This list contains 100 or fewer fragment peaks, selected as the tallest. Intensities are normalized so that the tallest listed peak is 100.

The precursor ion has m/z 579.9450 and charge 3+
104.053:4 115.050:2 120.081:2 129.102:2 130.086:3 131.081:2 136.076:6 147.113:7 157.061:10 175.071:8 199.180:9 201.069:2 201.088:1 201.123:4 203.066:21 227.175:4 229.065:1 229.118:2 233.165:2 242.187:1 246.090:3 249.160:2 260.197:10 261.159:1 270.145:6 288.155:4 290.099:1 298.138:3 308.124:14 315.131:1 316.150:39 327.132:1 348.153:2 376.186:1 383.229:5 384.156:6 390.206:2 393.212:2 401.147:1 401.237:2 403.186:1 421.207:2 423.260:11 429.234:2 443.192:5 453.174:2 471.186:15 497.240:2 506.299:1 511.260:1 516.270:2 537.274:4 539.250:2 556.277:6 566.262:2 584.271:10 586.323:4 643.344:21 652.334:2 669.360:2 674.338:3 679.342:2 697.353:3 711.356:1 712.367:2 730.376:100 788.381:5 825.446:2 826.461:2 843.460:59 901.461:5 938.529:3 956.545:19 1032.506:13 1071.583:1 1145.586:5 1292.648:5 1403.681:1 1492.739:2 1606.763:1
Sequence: MNAEFIMLNHFSQR (0.90)
Mods: none
Chemical formula: C76H116N22O21S2
Mass error: +0.3 ppm
Matched intensity: 11%
Residues whose order the peaks leave open: S12-R14
Assignments:
390.206,y3
537.274,y4
674.338,y5
788.381,y6
901.461,y7
1032.506,y8
1145.586,y9
1292.648,y10
711.356,y11^2
1492.739,y12
1606.763,y13
246.090,b2
1403.681,y11-H2O
229.065,b2-NH3
104.053,imm(M)
120.081,imm(F)

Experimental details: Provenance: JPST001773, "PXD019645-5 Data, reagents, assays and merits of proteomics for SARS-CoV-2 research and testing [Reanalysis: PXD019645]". Digestion protease: trypsin. These spectra were measured on Orbitrap Fusion Lumos.